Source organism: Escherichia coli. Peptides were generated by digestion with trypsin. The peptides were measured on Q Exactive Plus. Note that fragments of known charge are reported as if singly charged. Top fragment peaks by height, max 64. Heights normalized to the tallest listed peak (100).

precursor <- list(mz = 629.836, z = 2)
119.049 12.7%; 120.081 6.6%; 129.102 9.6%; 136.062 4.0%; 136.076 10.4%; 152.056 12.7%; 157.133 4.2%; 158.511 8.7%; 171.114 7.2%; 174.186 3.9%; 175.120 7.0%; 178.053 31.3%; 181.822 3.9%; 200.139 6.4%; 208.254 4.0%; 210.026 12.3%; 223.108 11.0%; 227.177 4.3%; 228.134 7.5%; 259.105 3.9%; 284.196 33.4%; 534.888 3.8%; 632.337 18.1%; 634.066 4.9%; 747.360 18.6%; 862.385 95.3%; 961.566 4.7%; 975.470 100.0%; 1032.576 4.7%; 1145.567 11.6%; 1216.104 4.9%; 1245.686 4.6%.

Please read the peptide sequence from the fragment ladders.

The precursor ion (m/z 629.836, charge 2+) has a neutral mass of 1257.657 Da.

y series, C-terminal end first, starting from the mass of water plus a proton (19.018):
y1 175.120: +156.102 = R
y(n) 632.337: +457.217 = an unassigned stretch
y(n) 747.360: +115.023 = D
y(n) 862.385: +115.025 = D
y(n) 975.470: +113.085 = L/I
y(n) 1145.567: +170.097 = possibly A + V, or G + L/I (order not shown)
Difference between MH+ and the last y ion: 113.10 = L/I

The b series is read from the N-terminus and starts from a proton (1.007):
b2 171.114: +170.107 = possibly A + V, or G + L/I (order not shown)
b3 284.196: +113.082 = L/I

Given the precursor mass, the b ion at 171.114 and the y ion at 1145.567 break bonds that are 57.01 apart: G

Partial sequence: LGLLDD[gap 457.217]R. L is written for L/I.

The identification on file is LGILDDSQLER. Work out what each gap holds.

The gap of 457.217 is SQLE, calculated 457.217.
The whole peptide comes to 1257.656 Da, against 1257.657 measured.

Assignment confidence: 99%
Assignments: 975.470: y8 | 862.385: y7 | 284.196: b3 | 747.360: y6 | 632.337: y5 | 1145.567: y10 | 171.114: b2 | 175.120: y1 | 227.177: internal IL